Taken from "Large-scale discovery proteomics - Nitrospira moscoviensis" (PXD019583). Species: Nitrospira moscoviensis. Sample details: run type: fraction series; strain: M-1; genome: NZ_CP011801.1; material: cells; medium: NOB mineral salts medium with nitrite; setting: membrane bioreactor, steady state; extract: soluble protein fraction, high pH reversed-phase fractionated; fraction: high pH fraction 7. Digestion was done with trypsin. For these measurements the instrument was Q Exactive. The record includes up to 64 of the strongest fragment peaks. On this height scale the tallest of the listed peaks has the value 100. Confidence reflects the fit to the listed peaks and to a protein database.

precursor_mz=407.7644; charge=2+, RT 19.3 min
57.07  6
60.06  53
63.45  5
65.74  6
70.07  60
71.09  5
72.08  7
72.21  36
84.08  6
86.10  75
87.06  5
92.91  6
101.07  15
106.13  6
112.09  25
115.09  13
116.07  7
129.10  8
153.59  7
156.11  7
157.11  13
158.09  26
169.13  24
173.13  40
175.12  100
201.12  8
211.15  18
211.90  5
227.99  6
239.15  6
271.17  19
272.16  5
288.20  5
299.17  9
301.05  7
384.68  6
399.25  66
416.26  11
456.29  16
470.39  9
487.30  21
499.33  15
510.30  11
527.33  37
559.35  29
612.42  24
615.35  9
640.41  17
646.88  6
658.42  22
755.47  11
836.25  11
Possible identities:
1) RVSLALR (98%)
Mods: none
Elemental formula: C35H67N13O9
Mass error: -5.2 ppm
Share of listed intensity explained: 55%
Bond coverage: 5 of 6
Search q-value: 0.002
Protein's organism: Nitrospira moscoviensis
Observed mass: 813.514 Da
Order not fixed by the main ion series: S3-L4
Explained peaks: y1 +R (175.12) | y2 +L (288.20) | y5 +SLA (559.35) | y6 +V (658.42) | b4 (456.29) | b5 +A (527.33) | b6 +L (640.41) | y1-H2O (157.11) | y1-NH3 (158.09) | y2-NH3 (271.17) | b2-NH3 (239.15) | b5-NH3 (510.30) | a5 (499.33) | p-NH3++ (399.25) | internal SL-CO (173.13) | internal SL (201.12) | imm V (72.08) | imm L/I (86.10) | imm R-NH3 (112.09)